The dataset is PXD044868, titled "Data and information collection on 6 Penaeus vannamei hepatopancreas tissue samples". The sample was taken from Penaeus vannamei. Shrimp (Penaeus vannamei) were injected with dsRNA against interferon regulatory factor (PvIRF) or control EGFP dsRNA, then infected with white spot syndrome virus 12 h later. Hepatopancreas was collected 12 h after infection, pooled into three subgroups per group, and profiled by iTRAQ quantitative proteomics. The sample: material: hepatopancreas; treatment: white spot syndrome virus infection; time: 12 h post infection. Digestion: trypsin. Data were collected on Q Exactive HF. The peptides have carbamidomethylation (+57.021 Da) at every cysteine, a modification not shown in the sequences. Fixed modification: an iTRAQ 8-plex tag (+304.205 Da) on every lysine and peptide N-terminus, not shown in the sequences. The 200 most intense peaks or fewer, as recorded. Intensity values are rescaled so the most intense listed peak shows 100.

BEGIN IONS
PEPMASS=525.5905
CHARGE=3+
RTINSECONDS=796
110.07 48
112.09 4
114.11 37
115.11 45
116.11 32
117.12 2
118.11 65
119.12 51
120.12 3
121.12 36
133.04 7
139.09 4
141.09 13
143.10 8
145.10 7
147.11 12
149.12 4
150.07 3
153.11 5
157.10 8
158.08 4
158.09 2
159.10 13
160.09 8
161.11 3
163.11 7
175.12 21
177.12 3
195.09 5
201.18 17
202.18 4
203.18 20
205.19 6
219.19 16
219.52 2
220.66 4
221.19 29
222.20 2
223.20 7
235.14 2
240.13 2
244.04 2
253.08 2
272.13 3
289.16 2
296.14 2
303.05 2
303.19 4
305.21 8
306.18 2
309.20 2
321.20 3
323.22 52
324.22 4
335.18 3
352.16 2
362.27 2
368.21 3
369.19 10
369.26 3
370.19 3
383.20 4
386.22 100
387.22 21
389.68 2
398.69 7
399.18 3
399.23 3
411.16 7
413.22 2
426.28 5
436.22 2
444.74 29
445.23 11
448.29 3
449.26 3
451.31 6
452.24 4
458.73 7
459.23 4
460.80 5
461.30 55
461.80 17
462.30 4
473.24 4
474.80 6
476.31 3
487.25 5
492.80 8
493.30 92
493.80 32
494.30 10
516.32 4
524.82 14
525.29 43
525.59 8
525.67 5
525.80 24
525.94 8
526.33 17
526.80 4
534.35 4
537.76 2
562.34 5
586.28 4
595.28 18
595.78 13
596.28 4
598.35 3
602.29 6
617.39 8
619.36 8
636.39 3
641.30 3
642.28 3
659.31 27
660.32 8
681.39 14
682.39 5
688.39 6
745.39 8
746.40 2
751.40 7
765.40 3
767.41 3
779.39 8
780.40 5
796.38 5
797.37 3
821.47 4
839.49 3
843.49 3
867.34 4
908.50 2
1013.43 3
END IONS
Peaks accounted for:
* 110.07 = immonium H
* 112.09 = immonium R-NH3
* 114.11 = tag reporter
* 115.11 = tag reporter
* 116.11 = tag reporter
* 117.12 = tag reporter
* 118.11 = tag reporter
* 119.12 = tag reporter
* 120.12 = tag reporter
* 121.12 = tag reporter
* 133.04 = immonium C(cam)
* 158.09 = y1-NH3
* 175.12 = y1
* 272.13 = y2-NH3
* 289.16 = y2
* 369.19 = y3-NH3
* 370.19 = y3-NH3 13C
* 386.22 = y3
* 387.22 = y3 13C
* 389.68 = y7-H2O++
* 398.69 = y7++
* 449.26 = b2
* 458.73 = b6++
* 459.23 = b6++ 13C
* 487.25 = b7++
* 525.59 = precursor+++
* 534.35 = a3
* 537.76 = b8++
* 562.34 = b3
* 586.28 = b9-H2O++
* 595.28 = b9++
* 595.78 = b9++ 13C
* 596.28 = b9++ 13C2
* 602.29 = y5
* 619.36 = b4
* 641.30 = y6-H2O
* 642.28 = y6-NH3
* 659.31 = y6
* 660.32 = y6 13C
* 779.39 = b5
* 780.40 = b5 13C
* 796.38 = y7
* 797.37 = y7 13C
* 1013.43 = y9
Proposed peptide: GSLGCHGTDPNR
Match probability: 99%
Next best: none in contention
Chemical formula: C56[13C]7H103N22[15N]O22S; Matched intensity: 44%; Bonds covered: 10 of 11; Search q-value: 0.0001; Protein match: Carboxypeptidase A2-like (C7M84_015306, A0A423U9K3); Position in protein: 270-281; Species: Penaeus vannamei; Cleavage: one end was not made by the enzyme